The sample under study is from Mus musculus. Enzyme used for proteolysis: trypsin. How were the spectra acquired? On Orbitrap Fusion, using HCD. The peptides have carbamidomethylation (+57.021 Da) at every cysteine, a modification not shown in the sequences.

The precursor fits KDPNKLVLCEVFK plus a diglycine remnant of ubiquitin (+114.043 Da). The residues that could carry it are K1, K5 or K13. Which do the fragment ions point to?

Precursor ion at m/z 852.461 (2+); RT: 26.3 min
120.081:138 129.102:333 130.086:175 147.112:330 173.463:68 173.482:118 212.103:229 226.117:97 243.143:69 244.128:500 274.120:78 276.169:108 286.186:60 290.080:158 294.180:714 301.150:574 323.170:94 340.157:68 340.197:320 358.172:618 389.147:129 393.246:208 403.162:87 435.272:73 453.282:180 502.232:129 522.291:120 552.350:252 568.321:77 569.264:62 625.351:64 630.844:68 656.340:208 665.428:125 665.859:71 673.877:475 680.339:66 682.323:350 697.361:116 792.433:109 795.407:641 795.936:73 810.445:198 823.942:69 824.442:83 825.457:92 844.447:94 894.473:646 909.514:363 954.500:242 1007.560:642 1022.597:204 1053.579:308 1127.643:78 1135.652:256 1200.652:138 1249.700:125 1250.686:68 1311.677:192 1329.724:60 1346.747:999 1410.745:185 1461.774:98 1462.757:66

K1 is the site: K(+114.04)DPNKLVLCEVFK. K1 fits b2 at 358.172, y11²⁺ at 673.877 and y11 at 1346.747; the alternative, K5, fails to. K1 fits y2 at 294.180, y7 at 894.473 and y11 at 1346.747; the alternative, K13, fails to.

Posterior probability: 0.99
Interpreted peaks:
m/z 1346.75: y11
m/z 294.18: y2
m/z 894.47: y7
m/z 1007.56: y8
m/z 795.41: y6
m/z 358.17: b2
m/z 673.88: y11²⁺
m/z 909.51: b7
m/z 682.32: y5
m/z 129.10: y1-H2O
m/z 147.11: y1
m/z 340.20: int PNK
m/z 1135.65: y9
m/z 552.35: int PNKLV
m/z 212.10: int PN
m/z 393.25: y3
m/z 656.34: b10²⁺
m/z 1022.60: b8
m/z 810.45: b6
m/z 1311.68: b10
m/z 1410.75: b11
m/z 453.28: int PNKL
m/z 130.09: y1-NH3
m/z 290.08: int CE
m/z 120.08: imm(F)
m/z 389.15: int CEV
m/z 502.23: int VLCE
m/z 1249.70: y10
m/z 522.29: y4
m/z 697.36: b5
m/z 792.43: b6-H2O
m/z 276.17: y2-H2O
m/z 1461.77: y12
m/z 403.16: int LCE
m/z 274.12: int LC
m/z 243.14: int NK
m/z 340.16: b2-H2O
m/z 680.34: b5-NH3
m/z 625.35: y10²⁺
m/z 569.26: b4
m/z 1329.72: y11-NH3